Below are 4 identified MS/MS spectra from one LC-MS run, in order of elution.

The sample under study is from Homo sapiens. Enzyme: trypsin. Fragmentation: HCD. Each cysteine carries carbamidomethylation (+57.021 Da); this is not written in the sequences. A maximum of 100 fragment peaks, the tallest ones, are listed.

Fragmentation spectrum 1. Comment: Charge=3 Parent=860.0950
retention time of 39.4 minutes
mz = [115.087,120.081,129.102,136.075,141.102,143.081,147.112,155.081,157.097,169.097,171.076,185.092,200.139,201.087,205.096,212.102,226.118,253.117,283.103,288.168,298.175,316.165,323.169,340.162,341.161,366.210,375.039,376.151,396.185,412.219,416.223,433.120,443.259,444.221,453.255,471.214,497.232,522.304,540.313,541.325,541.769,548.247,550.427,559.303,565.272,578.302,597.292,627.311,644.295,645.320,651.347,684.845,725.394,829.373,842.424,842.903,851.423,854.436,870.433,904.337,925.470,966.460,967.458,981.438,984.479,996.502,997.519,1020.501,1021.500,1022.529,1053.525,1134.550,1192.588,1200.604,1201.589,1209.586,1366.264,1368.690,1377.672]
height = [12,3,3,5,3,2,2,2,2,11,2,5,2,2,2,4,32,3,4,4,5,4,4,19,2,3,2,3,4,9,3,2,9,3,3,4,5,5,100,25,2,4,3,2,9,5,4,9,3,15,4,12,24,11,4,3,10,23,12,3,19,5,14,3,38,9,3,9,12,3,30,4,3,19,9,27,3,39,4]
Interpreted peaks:
m/z 147.112: y1 +K
m/z 443.259: y5
m/z 540.313: y6 +P
m/z 725.394: y8 +GQ
m/z 854.436: y9 +E
m/z 925.470: y10 +A
m/z 996.502: y11 +A
m/z 1053.525: y12 +G
m/z 1200.604: y13 +F
m/z 1368.690: y15 +PA
m/z 684.845: y15++
m/z 185.092: b2 +SP
m/z 298.175: b3 +L
m/z 645.320: b6 +PSY
m/z 870.433: b9 +PGA
m/z 984.479: b10 +N
m/z 1209.586: b12 +PQ
m/z 1377.672: b14 +PA
m/z 129.102: y1-H2O
m/z 200.139: y2-H2O
m/z 651.347: y7-NH3
m/z 627.311: b6-H2O
m/z 966.460: b10-H2O
m/z 967.458: b10-NH3
m/z 157.097: a2
m/z 115.087: int. AA-CO
m/z 141.102: int. PA-CO
m/z 143.081: int. AA
m/z 155.081: int. PG
m/z 169.097: int. PA
m/z 201.087: int. AE
m/z 205.096: int. FG
m/z 212.102: int. NP
m/z 226.118: int. PQ
m/z 316.165: int. PAF
m/z 323.169: int. PQP
m/z 340.162: int. NPQ
m/z 444.221: int. QPAF
m/z 565.272: int. PGANPQ
m/z 120.081: F immonium
m/z 136.075: Y immonium
Match: SPLPSYPGANPQPAFGAAEGQPPGAAK as its M+1 isotope
Confidence: high, 90%
Not ruled out: none
Modified residues: none | Theoretical neutral mass: 2576.2660 Da | Matched intensity: 74% | Neutral mass: 2577.263 Da (M+1 peak)

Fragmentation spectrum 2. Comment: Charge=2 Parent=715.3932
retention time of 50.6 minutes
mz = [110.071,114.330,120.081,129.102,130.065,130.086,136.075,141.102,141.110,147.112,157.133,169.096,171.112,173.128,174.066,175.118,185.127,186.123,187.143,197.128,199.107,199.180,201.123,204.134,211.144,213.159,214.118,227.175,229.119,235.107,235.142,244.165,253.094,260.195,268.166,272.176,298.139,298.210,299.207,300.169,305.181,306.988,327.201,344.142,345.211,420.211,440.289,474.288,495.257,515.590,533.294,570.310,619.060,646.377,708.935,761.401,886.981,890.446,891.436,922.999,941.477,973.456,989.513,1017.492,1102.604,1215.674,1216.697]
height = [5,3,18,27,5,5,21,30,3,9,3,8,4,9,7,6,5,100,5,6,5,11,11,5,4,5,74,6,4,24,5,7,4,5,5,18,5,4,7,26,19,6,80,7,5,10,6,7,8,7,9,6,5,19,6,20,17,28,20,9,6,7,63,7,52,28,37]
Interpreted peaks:
m/z 147.112: y1 +K
m/z 204.134: y2 +G
m/z 305.181: y3 +T
m/z 420.211: y4 +D
m/z 533.294: y5 +I
m/z 646.377: y6 +I
m/z 761.401: y7 +D
m/z 890.446: y8 +E
m/z 989.513: y9 +V
m/z 495.257: y9++
m/z 1102.604: y10 +I
m/z 1215.674: y11 +L
m/z 214.118: b2 +NV
m/z 327.201: b3 +L
m/z 440.289: b4 +I
m/z 129.102: y1-H2O
m/z 130.086: y1-NH3
m/z 186.123: a2
m/z 299.207: a3
m/z 199.180: int. LI-CO
m/z 201.123: int. VE-CO
m/z 213.159: int. VL
m/z 227.175: int. LI
m/z 229.119: int. VE
m/z 344.142: int. VED
Match: NVLIVEDIIDTGK as its M+1 isotope
Confidence: high, 90%
Not ruled out: none
Modified residues: none | Theoretical neutral mass: 1427.7872 Da | Matched intensity: 61% | From protein: Hypoxanthine-guanine phosphoribosyltransferase (HPRT1, P00492) | Protein's organism: Homo sapiens | Neutral mass: 1428.772 Da (M+1 peak)

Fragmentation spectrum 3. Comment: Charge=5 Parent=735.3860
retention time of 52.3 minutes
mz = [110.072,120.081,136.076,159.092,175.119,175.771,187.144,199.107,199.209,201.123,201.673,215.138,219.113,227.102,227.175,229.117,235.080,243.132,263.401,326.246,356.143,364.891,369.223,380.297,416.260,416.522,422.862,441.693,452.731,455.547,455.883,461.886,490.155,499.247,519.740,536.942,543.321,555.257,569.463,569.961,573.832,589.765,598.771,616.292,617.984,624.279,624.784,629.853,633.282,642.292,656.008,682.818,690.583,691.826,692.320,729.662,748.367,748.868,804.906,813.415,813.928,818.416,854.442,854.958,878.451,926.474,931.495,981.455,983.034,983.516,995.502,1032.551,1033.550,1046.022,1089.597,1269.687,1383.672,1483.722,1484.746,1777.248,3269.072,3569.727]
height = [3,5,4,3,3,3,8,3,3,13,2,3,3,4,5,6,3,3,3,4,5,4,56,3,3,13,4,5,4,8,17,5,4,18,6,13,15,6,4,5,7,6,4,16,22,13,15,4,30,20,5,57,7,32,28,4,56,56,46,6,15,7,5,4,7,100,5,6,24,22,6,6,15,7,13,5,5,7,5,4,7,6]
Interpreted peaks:
m/z 175.119: y1 +R
m/z 369.223: y3 +PP
m/z 926.474: y16++
m/z 617.984: y16+++
m/z 1032.551: y18++ +VL
m/z 441.693: b9++
m/z 981.455: b10 +V
m/z 519.740: b11++ +G
m/z 555.257: b12++ +A
m/z 598.771: b13++ +S
m/z 642.292: b14++ +S
m/z 691.826: b15++ +V
m/z 748.367: b16++ +L
m/z 499.247: b16+++
m/z 804.906: b17++ +L
m/z 536.942: b17+++
m/z 854.442: b18++ +V
m/z 569.961: b18+++
m/z 589.765: b13-H2O++
m/z 633.282: b14-H2O++
m/z 682.818: b15-H2O++
m/z 187.144: int. TI-CO
m/z 199.107: int. PE-CO
m/z 201.123: int. LD-CO
m/z 215.138: int. TI
m/z 227.102: int. PE
m/z 227.175: int. LL
m/z 229.117: int. LD
m/z 243.132: int. EL
m/z 356.143: int. PEE
m/z 110.072: H immonium
m/z 136.076: Y immonium
m/z 748.868: b16++ M+1
Match: HYASHTGGAVGASSVLLVLPEELDTETINNKVPPR as its M+1 isotope
Confidence: high, 85%
Not ruled out: none
Modified residues: none | Theoretical neutral mass: 3670.8955 Da | Matched intensity: 62% | From protein: Serine beta-lactamase-like protein LACTB, mitochondrial (LACTB, P83111) | Protein's organism: Homo sapiens | Neutral mass: 3671.894 Da (M+1 peak)

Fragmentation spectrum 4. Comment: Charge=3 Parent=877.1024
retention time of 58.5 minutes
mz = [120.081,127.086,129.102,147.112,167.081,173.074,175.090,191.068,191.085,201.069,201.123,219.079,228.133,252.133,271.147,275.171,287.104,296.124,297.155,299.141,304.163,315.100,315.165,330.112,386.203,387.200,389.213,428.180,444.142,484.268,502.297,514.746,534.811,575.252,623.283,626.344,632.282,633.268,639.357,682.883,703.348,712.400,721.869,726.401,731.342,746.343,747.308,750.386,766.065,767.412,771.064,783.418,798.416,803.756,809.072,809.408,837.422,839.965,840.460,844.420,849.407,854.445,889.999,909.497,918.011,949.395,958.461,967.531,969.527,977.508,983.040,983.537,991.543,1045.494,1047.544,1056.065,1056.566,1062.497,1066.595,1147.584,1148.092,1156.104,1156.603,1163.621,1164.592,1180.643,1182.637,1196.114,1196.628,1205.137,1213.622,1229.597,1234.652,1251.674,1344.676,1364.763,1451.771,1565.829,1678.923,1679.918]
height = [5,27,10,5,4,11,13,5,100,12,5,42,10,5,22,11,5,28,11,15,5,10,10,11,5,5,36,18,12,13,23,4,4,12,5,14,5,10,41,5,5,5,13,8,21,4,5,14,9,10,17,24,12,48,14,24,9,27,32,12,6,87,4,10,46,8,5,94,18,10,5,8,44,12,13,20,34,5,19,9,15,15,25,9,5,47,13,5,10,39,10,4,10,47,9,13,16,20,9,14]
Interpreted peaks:
m/z 147.112: y1 +K
m/z 275.171: y2 +Q
m/z 389.213: y3 +N
m/z 502.297: y4 +L
m/z 639.357: y5 +H
m/z 767.412: y6 +Q
m/z 854.445: y7 +S
m/z 967.531: y8 +L
m/z 484.268: y8++
m/z 1066.595: y9 +V
m/z 1180.643: y10 +N
m/z 1251.674: y11 +A
m/z 626.344: y11++
m/z 1364.763: y12 +L
m/z 682.883: y12++
m/z 726.401: y13++ +S
m/z 1565.829: y14 +N
m/z 783.418: y14++
m/z 1678.923: y15 +L
m/z 839.965: y15++
m/z 918.011: y17++ +GV
m/z 991.543: y18++ +F
m/z 1056.065: y19++ +E
m/z 129.102: y1-H2O
m/z 750.386: y6-NH3
m/z 837.422: y7-NH3
m/z 1163.621: y10-NH3
m/z 1234.652: y11-NH3
m/z 909.497: y17-NH3++
m/z 1047.544: y19-NH3++
m/z 201.123: int. SL
m/z 228.133: int. LN
m/z 297.155: int. LNS-H2O
m/z 304.163: int. FGV
m/z 315.165: int. LNS
m/z 386.203: int. NSLA
m/z 120.081: F immonium
m/z 840.460: y15++ M+1
m/z 1056.566: y19++ M+1
m/z 1679.918: y15 M+1
Match: [Carbamyl]-M[Oxidation]APCEFGVLNSLANVLSQHLNQK
Confidence: very high, 99%
Not ruled out: none
Modified residues: carbamylation on the N-terminus and oxidation on M1 | Theoretical neutral mass: 2628.2788 Da | Error: +2.5 ppm | Matched intensity: 51% | From protein: HLA class II histocompatibility antigen, DM beta chain (HLA-DMB, P28068) | Protein's organism: Homo sapiens | Neutral mass: 2628.285 Da